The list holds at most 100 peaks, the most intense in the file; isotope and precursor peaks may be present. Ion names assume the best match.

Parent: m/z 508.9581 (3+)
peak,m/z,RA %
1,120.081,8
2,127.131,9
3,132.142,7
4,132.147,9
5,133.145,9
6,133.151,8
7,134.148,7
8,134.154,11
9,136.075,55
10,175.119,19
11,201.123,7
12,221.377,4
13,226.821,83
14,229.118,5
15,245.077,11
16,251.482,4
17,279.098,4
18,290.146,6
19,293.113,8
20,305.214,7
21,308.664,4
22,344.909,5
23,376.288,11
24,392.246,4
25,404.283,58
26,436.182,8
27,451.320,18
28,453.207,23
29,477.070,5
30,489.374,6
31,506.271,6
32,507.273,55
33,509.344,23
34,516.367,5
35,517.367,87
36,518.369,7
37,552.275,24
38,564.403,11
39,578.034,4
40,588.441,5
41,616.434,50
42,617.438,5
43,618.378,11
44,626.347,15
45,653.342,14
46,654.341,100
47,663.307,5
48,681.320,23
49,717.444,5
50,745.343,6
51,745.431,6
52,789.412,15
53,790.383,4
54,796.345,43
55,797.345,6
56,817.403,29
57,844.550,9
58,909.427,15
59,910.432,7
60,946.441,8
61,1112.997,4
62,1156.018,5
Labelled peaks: 175.119 [y1 +R], 290.146 [y2 +D], 453.207 [y3 +Y], 552.275 [y4 +V], 681.320 [y5 +E], 796.345 [y6 +D], 909.427 [y7 +L], 404.283 [b1 +[TMTpro]-V], 517.367 [b2 +I], 616.434 [b3 +V], 844.550 [b5 +LD], 436.182 [y3-NH3], 663.307 [y5-H2O], 376.288 [a1], 489.374 [a2], 588.441 [a3], 201.123 [int. LD-CO], 229.118 [int. LD], 245.077 [int. DE], 279.098 [int. YD], 136.075 [Imm-Y], 305.214 [cleaved tag], 127.131 [reporter ion], 132.142 [reporter ion], 132.147 [reporter ion], 133.145 [reporter ion], 133.151 [reporter ion], 134.148 [reporter ion], 134.154 [reporter ion], 518.369 [b2 M+1], 617.438 [b3 M+1], 797.345 [y6 M+1], 910.432 [y7 M+1]
Match: [TMTpro]-VIVLDEVYDR 0.99
PTMs: a TMTpro tag on the N-terminus; Calculated mass: 1523.8520 Da; Mass error: +0.3 ppm; Intensity explained: 55%; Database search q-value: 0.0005; Source protein: L-glutamate gamma-semialdehyde dehydrogenase (putA, Q6MNK1); Location: 784-793; Precursor neutral mass: 1523.852 Da; Order not shown by the fragments: none

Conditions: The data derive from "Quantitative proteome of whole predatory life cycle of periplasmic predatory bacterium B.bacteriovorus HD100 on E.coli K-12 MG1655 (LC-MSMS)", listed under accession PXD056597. The material is from Bdellovibrio bacteriovorus HD100. Sample details: strain: HD100 and K-12 MG1655; material: cell pellet; genotype: wild type; medium: Ca/HEPES buffer. Protease used: trypsin. Instrument for these spectra: Orbitrap Fusion Lumos.